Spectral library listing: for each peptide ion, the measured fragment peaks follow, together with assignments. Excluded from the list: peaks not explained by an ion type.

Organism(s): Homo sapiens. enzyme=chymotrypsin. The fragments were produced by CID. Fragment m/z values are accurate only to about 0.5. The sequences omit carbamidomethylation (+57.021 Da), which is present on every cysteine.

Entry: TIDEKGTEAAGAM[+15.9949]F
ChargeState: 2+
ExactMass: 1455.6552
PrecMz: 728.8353
productMz: [313.1,441.2,512.2,573.0,583.3,587.3,588.5,621.9,712.3,719.7,745.4,870.4,874.4,875.3,945.5,946.5,998.5,1016.5,1017.5,1073.5,1127.5,1144.5,1145.6,1242.5]
intensity: [29,34,32,14,42,42,10,24,19,55,13,17,48,13,52,10,16,100,25,12,11,47,12,35]
ion: ["y2+","y4+","y5+","b12++","y6+","b5+","b5+ iso1","y12++","y7+","prec-H2O++","b7+","y9+","b8+","b8+ iso1","b9+","b9+ iso1","y10+","b10+","b10+ iso1","b11+","y11+","b12+","b12+ iso1","y12+"]
P(correct): 99%